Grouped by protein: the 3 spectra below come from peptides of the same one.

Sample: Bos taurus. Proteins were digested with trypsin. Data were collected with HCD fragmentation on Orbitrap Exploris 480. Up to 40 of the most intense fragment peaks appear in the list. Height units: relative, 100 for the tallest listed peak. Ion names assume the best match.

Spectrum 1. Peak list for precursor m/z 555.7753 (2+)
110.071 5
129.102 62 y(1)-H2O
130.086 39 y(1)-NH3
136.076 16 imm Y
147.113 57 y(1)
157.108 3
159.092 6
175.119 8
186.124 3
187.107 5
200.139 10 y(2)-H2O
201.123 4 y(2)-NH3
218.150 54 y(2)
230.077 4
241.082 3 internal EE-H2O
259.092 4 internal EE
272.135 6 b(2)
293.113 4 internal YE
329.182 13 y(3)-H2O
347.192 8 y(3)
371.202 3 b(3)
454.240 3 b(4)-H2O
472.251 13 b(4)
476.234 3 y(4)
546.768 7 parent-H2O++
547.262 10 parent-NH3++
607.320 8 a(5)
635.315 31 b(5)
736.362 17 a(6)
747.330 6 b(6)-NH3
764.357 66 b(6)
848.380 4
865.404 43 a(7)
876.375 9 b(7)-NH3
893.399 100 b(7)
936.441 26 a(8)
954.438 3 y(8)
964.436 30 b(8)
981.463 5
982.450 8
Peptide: RDVTYEEAK, 0.99

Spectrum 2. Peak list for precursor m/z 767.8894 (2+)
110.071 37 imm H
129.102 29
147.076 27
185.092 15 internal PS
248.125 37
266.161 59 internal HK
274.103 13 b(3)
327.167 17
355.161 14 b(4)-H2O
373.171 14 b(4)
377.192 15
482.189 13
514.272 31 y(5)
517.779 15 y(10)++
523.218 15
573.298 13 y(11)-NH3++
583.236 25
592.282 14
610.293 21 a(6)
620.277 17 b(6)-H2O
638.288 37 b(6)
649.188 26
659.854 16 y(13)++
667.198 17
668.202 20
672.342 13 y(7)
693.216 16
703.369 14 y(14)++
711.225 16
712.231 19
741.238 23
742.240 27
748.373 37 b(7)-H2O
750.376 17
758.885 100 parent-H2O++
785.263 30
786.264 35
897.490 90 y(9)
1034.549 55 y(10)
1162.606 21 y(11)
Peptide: ESGVQHKPSAPQGGR, 0.99

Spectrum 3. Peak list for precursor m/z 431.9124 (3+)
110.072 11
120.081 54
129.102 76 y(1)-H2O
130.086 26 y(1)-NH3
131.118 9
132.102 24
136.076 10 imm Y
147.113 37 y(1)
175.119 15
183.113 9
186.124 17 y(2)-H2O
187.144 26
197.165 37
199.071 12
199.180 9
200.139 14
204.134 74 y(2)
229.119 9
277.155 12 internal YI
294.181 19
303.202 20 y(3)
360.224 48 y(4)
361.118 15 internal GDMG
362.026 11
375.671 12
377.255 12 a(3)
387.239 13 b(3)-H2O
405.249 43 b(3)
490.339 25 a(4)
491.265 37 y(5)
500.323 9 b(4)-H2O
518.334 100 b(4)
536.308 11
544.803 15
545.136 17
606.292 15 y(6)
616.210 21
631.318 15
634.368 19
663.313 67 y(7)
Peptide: KYIIIGDMGVGK, 0.99

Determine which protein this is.
Ras-related protein Rab-14 (RAB14, Q3ZBG1).

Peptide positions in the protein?
KYIIIGDMGVGK (13-24), RDVTYEEAK (132-140), ESGVQHKPSAPQGGR (187-201).

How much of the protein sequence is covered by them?
They cover 17% of the protein, 36 of its 215 residues.